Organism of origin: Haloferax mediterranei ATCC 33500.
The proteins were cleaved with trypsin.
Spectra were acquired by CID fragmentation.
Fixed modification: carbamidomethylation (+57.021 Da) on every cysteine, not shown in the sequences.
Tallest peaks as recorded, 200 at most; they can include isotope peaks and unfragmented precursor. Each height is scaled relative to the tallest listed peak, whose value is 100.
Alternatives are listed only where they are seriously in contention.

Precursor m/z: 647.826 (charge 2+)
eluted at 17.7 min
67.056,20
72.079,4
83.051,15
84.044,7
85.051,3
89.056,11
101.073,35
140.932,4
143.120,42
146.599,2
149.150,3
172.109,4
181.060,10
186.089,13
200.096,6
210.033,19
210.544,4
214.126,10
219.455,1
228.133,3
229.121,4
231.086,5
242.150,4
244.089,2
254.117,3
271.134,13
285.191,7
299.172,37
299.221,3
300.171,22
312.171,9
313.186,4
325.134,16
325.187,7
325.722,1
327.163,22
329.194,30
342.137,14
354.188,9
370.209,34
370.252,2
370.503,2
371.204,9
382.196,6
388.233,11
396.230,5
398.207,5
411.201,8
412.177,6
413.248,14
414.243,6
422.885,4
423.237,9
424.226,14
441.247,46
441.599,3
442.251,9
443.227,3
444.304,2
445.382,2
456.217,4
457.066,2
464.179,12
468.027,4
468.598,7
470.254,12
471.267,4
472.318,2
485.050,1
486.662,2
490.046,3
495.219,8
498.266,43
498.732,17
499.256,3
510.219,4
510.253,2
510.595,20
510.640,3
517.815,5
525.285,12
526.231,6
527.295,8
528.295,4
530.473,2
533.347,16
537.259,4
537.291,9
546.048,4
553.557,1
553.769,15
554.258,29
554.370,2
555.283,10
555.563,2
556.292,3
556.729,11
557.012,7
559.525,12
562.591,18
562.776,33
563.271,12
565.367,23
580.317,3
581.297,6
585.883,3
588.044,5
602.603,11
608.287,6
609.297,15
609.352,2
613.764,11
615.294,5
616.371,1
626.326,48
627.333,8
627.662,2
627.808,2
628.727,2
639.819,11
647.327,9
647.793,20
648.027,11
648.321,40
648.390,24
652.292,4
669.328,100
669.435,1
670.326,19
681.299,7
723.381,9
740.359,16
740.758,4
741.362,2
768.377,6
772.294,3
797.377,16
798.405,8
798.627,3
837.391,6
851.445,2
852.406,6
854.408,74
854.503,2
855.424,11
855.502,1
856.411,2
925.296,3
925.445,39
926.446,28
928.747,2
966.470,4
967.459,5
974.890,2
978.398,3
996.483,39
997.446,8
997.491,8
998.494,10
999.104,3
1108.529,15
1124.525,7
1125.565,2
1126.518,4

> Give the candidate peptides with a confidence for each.
AVQAAGGAPENPGR [0.99]

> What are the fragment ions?
669.328  y6
854.408  y9
626.326  b8
441.247  b5
498.266  b6
143.120  a2
925.445  y10
996.483  y11
299.172  b3
370.209  b4
562.776  y12 2+
329.194  y3
554.258  y5-H2O
926.446  y10 13C
670.326  y6 13C
740.359  y7
797.377  y8
553.769  y12-H2O 2+
609.297  b8-NH3
413.248  a5
424.226  b5-NH3
186.089  int(AGG)
555.283  b7
998.494  y11 13C2
312.171  y3-NH3
442.251  b5 13C
423.237  b5-H2O
723.381  b9
627.333  b8 13C
997.491  y11 13C
527.295  a7
495.219  int(PENPG)
1124.525  y12
84.044  Imm-E-H2O
837.391  y9-NH3
852.406  b10
652.292  y6-NH3
72.079  Imm-V
966.470  b11
528.295  a7 13C
443.227  y4
228.133  int(VQ)
741.362  y7 13C

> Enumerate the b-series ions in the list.
b3, b4, b5, b6, b7, b8, b9, b10 and b11.

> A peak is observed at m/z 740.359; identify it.
m/z 740.359: y7, the last 7 residues (APENPGR), charge 1+.

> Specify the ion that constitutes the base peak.
The ion y6 accounts for m/z 669.328: the last 6 residues (PENPGR), charge 1+.